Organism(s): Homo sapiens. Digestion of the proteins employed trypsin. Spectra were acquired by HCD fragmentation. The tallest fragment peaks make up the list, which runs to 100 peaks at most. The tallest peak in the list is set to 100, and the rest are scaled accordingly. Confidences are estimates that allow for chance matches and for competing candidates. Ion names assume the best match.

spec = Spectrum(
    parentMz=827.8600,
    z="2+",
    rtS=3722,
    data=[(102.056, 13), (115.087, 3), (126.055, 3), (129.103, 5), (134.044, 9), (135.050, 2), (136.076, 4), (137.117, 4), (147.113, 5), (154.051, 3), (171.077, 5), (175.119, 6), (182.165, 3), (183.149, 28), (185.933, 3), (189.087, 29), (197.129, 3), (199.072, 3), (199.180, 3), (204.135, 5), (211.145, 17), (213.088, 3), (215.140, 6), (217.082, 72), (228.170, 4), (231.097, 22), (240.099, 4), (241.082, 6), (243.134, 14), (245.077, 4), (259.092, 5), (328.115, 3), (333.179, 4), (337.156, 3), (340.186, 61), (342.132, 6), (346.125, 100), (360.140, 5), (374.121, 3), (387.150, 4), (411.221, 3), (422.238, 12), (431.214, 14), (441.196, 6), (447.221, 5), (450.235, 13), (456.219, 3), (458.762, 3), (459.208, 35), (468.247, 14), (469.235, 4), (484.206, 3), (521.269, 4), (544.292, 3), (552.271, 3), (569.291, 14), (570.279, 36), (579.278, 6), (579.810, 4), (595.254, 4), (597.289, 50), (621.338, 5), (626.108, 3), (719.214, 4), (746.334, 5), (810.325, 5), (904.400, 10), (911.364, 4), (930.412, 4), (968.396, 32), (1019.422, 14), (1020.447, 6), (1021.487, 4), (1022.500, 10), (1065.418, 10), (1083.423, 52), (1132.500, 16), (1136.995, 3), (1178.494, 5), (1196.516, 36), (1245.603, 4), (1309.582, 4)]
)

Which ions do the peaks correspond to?
  102.06 Imm-E
  129.10 y1-18
  147.11 y1
  189.09 a2
  199.07 b2-18
  204.14 y2
  215.14 int(EI-28)
  217.08 b2
  231.10 int(EE-28)
  241.08 int(EE-18)
  243.13 int(EI)
  259.09 int(EE)
  328.12 b3-18
  333.18 y3
  346.13 b3
  431.21 a4
  441.20 b4-18
  447.22 y4
  459.21 b4
  746.33 y7-64
  810.33 y7
  904.40 y9-64
  911.36 y8
  968.40 y9
  1019.42 y10-64
  1065.42 y10-18
  1083.42 y10
  1178.49 y11-18
  1196.52 y11
  1245.60 y12-64
  1309.58 y12

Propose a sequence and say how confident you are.
SEEIIDGTSEM[+15.9949]NEGK - 99%

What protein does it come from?
Sp110 nuclear body protein (SP110, Q9HB58), residues 348 to 362.

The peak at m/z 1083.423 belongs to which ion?
The identity of the m/z 1083.423 peak is y10: the last 10 residues (DGTSEMNEGK), charge 1+.

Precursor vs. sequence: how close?
Since the calculated m/z is 827.8593, the error works out to +0.9 ppm.

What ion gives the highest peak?
At m/z 346.125 the ion is b3, which denotes the first 3 residues (SEE), charge 1+.